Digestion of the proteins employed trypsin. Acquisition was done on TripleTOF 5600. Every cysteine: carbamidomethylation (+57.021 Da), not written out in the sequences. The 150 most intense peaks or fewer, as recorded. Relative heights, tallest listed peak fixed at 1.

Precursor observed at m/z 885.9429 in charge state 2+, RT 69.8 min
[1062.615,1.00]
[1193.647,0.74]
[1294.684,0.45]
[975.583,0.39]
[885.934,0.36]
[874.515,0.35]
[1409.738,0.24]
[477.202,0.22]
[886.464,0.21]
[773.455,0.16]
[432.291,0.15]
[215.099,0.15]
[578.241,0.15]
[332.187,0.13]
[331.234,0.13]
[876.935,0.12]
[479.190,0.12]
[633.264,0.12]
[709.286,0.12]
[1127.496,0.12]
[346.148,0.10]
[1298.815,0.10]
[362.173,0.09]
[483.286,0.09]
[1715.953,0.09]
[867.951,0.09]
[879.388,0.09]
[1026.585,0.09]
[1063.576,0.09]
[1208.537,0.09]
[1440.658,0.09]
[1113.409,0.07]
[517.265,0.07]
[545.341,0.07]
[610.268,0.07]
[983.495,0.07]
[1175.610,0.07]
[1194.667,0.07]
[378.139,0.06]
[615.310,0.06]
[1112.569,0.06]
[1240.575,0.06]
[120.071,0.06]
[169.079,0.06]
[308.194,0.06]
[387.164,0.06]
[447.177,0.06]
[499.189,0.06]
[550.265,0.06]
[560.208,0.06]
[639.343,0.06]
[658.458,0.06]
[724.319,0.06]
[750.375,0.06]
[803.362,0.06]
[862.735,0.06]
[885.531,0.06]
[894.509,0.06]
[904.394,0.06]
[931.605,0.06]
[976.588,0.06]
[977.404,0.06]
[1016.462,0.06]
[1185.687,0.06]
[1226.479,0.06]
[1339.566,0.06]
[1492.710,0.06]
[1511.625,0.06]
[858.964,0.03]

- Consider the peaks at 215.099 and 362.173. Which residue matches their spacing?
  They sit 147.074 apart, and that matches phenylalanine (F) (residue mass 147.068).

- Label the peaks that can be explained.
  331.234 y3 +ALK
432.291 y4 +T
658.458 y6 +LL
874.515 y8 +TD
975.583 y9 +T
1062.615 y10 +S
1193.647 y11 +M
1294.684 y12 +T
1409.738 y13 +D
215.099 b2 +VD
362.173 b3 +F
477.202 b4 +D
578.241 b5 +T
709.286 b6 +M
1440.658 b13
639.343 y12-NH3++
1208.537 b11-H2O
876.935 parent-H2O++
976.588 y9 13C

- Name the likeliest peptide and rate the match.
  - VDFDTMSTTDLLTALK [almost certain, 99%]

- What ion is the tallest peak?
  The peak at m/z 1062.615 is y10: the last 10 residues (STTDLLTALK), charge 1+.

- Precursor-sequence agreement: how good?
  Computed m/z 885.9451, giving -2.5 ppm error.

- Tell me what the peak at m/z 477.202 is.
  That peak, m/z 477.202, is b4: the first 4 residues (VDFD), charge 1+.

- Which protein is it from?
  UDP-glucuronosyltransferase (Ugt2b1, Q8R084), residues 416 to 431.